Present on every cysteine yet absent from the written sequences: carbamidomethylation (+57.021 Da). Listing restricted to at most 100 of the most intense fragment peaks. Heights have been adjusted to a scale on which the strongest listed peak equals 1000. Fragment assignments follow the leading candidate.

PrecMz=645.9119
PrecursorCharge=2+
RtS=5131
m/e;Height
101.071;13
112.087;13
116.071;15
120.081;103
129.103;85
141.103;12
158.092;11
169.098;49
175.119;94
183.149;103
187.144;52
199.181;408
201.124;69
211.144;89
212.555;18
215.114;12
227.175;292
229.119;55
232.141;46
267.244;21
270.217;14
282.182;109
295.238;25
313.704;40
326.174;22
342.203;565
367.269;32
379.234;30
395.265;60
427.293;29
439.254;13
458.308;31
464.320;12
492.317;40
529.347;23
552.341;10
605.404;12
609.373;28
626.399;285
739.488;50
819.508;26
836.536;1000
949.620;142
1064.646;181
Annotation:
112.087  R-NH3 immonium
141.103  internal PA-CO
158.092  y1-NH3
169.098  internal PA
175.119  y1
183.149  internal LP-CO
199.181  a2
201.124  internal LD-CO
211.144  internal LP
215.114  y2-NH3
227.175  b2
229.119  internal LD
232.141  y2
282.182  internal LPA
313.704  y6++
326.174  internal DLP
342.203  b3
379.234  internal PLPA
395.265  internal LPAL
439.254  internal LDLP
458.308  y4
492.317  internal PLPAL
529.347  y5
552.341  b5
605.404  internal PLPALI
609.373  y6-NH3
626.399  y6
739.488  y7
819.508  y8-NH3
836.536  y8
949.620  y9
1064.646  y10
Call: LLDLPLPALIGR - 0.99
Chemical formula: C61H107N15O15; Theoretical neutral mass: 1289.8071 Da; Precursor mass error: +1.7 ppm; Intensity explained: 90%; Cleavages seen: 9 of 11; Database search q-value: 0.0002; From protein: Dihydrofolate synthase/folylpolyglutamate synthase (SAMN04488557_0393, A0A1I7MV21); Protein positions: 250-261; Neutral mass: 1289.809 Da

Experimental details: The sample is from Hyphomicrobium sp. MC8b. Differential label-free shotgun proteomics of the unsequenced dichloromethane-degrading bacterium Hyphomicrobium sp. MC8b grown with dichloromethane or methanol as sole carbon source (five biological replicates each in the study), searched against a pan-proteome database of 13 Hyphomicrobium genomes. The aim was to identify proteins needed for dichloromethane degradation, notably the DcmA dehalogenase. Conditions of this sample: strain: MC8b; material: cells; medium: mineral minimal medium; time: exponential phase; genome: PRJEB40967. The proteins were cleaved with trypsin. These spectra were measured on Q Exactive HF.